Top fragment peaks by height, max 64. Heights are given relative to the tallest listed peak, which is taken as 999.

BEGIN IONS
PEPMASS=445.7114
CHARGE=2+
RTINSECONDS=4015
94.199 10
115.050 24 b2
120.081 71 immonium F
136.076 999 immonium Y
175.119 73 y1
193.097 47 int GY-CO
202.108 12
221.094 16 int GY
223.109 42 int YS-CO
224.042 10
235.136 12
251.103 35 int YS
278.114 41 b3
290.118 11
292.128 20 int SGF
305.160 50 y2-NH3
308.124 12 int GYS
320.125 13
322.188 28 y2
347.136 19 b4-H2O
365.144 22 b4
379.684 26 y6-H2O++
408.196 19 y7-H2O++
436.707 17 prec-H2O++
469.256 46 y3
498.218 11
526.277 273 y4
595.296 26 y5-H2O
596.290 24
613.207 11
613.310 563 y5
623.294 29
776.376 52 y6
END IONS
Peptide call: GGYSGFFR (secure, 99%)
Formula: C42H55N11O11; Calculated monoisotopic mass: 889.4083 Da; Intensity explained: 95%; Bonds covered: 6 of 7; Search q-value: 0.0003; From protein: Vitellogenin domain-containing protein (RvY_01091-1, A0A1D1UL60); Residues: 1201-1208; Protein's organism: Ramazzottius varieornatus; Precursor neutral mass: 889.408 Da

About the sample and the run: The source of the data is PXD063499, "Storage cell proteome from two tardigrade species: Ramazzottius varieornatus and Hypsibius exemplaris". Organisms in this study: Ramazzottius varieornatus and Hypsibius exemplaris. Experimental condition: material: storage cells; treatment: starved 48 h. The digestion used trypsin. Instrument: Orbitrap Exploris 480, HCD.